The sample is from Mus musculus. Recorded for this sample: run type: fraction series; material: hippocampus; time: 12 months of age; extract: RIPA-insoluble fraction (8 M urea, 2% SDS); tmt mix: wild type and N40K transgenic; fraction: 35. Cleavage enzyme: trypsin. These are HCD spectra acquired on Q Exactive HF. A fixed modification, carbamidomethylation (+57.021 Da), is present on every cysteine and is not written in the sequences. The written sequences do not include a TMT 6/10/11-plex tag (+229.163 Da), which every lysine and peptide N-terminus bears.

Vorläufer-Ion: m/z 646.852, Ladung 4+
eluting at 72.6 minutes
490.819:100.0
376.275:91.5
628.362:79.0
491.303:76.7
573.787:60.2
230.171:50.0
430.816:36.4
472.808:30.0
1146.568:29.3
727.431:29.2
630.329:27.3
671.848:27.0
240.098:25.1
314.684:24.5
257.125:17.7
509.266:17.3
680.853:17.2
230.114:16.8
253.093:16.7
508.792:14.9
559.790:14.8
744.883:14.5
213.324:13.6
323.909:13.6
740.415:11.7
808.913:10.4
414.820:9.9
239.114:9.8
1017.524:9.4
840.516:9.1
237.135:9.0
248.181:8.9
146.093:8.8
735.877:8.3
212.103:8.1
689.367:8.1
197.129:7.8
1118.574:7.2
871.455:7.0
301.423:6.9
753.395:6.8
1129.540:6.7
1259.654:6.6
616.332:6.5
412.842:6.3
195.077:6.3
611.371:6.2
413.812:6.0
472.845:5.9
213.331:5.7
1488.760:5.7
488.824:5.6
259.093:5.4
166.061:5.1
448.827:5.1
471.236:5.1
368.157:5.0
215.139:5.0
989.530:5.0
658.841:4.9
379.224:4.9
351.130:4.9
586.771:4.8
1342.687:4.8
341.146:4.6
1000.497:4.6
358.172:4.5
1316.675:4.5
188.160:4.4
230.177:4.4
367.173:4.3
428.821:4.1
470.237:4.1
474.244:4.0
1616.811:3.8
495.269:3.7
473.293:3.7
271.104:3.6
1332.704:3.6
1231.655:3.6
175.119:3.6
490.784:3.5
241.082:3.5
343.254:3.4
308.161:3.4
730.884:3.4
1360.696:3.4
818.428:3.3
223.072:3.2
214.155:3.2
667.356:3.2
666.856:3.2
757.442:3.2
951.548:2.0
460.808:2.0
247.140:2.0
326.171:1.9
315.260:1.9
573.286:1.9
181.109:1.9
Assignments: [(376.275, "y1"), (491.303, "y2"), (628.362, "y3"), (314.684, "y3²⁺"), (727.431, "y4"), (840.516, "y5"), (343.254, "b1"), (757.442, "b4"), (379.224, "b4²⁺"), (1017.524, "b6"), (509.266, "b6²⁺"), (1146.568, "b7"), (573.787, "b7²⁺"), (1259.654, "b8"), (630.329, "b8²⁺"), (1360.696, "b9"), (680.853, "b9²⁺"), (1488.760, "b10"), (744.883, "b10²⁺"), (1616.811, "b11"), (808.913, "b11²⁺"), (473.293, "y2-H2O"), (951.548, "y6-NH3"), (611.371, "b3-NH3"), (740.415, "b4-NH3"), (871.455, "b5-NH3"), (1000.497, "b6-NH3"), (1129.540, "b7-NH3"), (1342.687, "b9-H2O"), (671.848, "b9-H2O²⁺"), (735.877, "b10-H2O²⁺"), (315.260, "a1"), (989.530, "a6"), (1118.574, "a7"), (1231.655, "a8"), (1332.704, "a9"), (197.129, "int(IT-H2O)"), (212.103, "int(TQ-H2O)"), (215.139, "int(IT)"), (230.114, "int(TQ)"), (237.135, "int(VH)"), (241.082, "int(EE-H2O)"), (253.093, "int(HD)"), (257.125, "int(QQ)"), (259.093, "int(EE)"), (358.172, "int(TQQ)"), (230.171, "intact tag")]
Putative peptide: LREEMEEITQQQLVHDK (prob. 0.99)
Calculated monoisotopic mass: 2583.3732 Da | Share of listed intensity explained: 62% | Taxon: Mus musculus | Precursor neutral mass: 2583.379 Da